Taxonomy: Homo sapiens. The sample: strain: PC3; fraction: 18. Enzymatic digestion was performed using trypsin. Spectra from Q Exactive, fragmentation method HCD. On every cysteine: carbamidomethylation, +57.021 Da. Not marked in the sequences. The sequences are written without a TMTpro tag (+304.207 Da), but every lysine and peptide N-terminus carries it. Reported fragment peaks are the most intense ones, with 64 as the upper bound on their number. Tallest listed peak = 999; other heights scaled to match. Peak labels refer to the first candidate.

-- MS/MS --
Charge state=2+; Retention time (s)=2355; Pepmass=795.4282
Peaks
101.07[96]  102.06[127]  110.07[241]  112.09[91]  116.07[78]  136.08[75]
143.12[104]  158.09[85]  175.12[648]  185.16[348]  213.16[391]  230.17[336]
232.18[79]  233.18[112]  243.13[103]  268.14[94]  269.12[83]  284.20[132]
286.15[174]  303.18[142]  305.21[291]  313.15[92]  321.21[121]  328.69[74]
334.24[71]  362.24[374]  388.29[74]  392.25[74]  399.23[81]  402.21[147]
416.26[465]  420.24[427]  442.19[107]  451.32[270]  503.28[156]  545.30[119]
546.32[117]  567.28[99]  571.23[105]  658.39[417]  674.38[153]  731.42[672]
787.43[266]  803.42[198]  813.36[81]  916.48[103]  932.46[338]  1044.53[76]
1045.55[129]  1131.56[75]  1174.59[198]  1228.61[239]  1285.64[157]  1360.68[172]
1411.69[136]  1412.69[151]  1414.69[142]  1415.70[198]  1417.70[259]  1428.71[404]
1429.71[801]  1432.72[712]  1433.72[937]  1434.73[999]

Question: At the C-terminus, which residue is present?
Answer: Arginine, R.

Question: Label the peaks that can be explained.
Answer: 175.12 -> y1 +R | 303.18 -> y2 +Q | 416.26 -> y3 +I | 545.30 -> y4 +E | 658.39 -> y5 +L | 787.43 -> y6 +E | 916.48 -> y7 +E | 1044.53 -> y8 +Q | 1131.56 -> y9 +S | 1228.61 -> y10 +P | 362.24 -> b1 +G | 546.32 -> b3 +PS | 674.38 -> b4 +Q | 803.42 -> b5 +E | 932.46 -> b6 +E | 1045.55 -> b7 +L | 1174.59 -> b8 +E | 158.09 -> y1-NH3 | 286.15 -> y2-NH3 | 399.23 -> y3-NH3 | 334.24 -> a1 | 313.15 -> int. PSQ | 442.19 -> int. PSQE | 571.23 -> int. PSQEE | 101.07 -> Imm-Q | 102.06 -> Imm-E | 112.09 -> Imm-R-NH3 | 305.21 -> intact tag

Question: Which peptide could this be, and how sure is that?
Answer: GPSQEELEIQR
Match confidence: 99%
Also possible: none

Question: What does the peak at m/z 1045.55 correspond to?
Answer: m/z 1045.55 is due to b7, that is, the first 7 residues (GPSQEEL), charge 1+.

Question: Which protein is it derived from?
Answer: Protein enabled homolog (ENAH, Q8N8S7), residues 134 to 144.